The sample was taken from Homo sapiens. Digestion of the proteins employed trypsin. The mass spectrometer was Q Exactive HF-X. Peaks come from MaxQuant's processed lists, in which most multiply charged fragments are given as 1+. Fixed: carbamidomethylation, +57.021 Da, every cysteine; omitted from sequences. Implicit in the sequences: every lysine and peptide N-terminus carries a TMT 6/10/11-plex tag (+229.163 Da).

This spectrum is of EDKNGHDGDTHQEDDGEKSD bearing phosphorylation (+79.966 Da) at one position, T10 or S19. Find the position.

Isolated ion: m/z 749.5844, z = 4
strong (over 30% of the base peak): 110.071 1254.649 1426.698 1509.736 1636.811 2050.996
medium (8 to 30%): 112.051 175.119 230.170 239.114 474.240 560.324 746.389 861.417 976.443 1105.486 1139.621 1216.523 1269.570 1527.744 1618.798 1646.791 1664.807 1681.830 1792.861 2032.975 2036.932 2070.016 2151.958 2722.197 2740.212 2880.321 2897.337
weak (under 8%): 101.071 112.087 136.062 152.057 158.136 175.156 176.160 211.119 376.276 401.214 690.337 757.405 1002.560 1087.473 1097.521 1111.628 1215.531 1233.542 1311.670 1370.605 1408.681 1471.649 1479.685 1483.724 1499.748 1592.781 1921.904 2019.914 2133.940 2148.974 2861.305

Putting the modification on S19 matches b10 at 1527.744, b11 at 1664.807 and b12 at 1792.861; putting it on T10 does not. The position is S19, as in EDKNGHDGDTHQEDDGEKS(ph)D.

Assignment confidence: 0.99
Fragment matches:
imm(Q) 101.071
imm(H) 110.071
internal TH-CO 211.119
intact tag 230.170
internal TH 239.114
b2 474.240
y3-H3PO4 560.324
y5-H3PO4 746.389
y6-H3PO4 861.417
y7-H3PO4 976.443
b5 1002.560
y8-H3PO4 1105.486
a6 1111.628
b6 1139.621
y9-H3PO4 1233.542
b7 1254.649
b8 1311.670
y10-H3PO4 1370.605
b9-H2O 1408.681
b9 1426.698
y11-H3PO4 1471.649
a10 1499.748
b10-H2O 1509.736
b10 1527.744
a11 1636.811
b11-H2O 1646.791
b11 1664.807
b12 1792.861
b13 1921.904
b14-NH3 2019.914
b14 2036.932
b15-H2O 2133.940
b15 2151.958